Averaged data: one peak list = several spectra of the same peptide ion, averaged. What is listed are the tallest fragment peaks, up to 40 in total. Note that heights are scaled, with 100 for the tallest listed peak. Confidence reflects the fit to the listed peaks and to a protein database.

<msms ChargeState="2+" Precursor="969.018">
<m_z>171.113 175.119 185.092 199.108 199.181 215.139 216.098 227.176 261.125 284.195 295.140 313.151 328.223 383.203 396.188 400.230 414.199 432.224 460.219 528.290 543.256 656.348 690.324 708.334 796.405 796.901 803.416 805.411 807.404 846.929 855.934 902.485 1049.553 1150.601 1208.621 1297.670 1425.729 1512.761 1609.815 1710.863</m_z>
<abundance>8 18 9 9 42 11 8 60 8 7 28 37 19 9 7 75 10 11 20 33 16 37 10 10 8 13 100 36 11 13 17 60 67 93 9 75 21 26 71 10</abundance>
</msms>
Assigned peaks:
- y1 +R, 175.119
- y3 +PQ, 400.230
- y4 +Q, 528.290
- y5 +Q, 656.348
- y6 +F, 803.416
- y7 +V, 902.485
- y8 +F, 1049.553
- y9 +T, 1150.601
- y10 +F, 1297.670
- y11 +Q, 1425.729
- y12 +S, 1512.761
- y13 +P, 1609.815
- y13++, 805.411
- y14 +T, 1710.863
- y14++, 855.934
- b2 +LL, 227.176
- b3 +T, 328.223
- y3-NH3, 383.203
- y13-H2O++, 796.405
- y13-NH3++, 796.901
- y14-H2O++, 846.929
- a2, 199.181
- internal-TP-CO, 171.113
- internal-PS, 185.092
- internal-TP, 199.108
- internal-LT, 215.139
- internal-SQ, 216.098
- internal-PSQ-H2O, 295.140
- internal-PSQ, 313.151
- internal-FTF, 396.188
- internal-TPSQ, 414.199
- internal-PSQF, 460.219
- internal-PSQFTF, 708.334
Sequence: LLTPSQFTFVFQQPQR [99%]
Chemical formula: C91H137N23O24
Theoretical neutral mass: 1936.0207 Da
Cleavages seen: 13 of 15
Source protein: Ribonuclease P protein component (rnpA, P0A7Y8)
Residues: 12-27
Residues the ladder does not order: P14-Q15

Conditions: Source organism: Escherichia coli. Precursor fragmentation: HCD.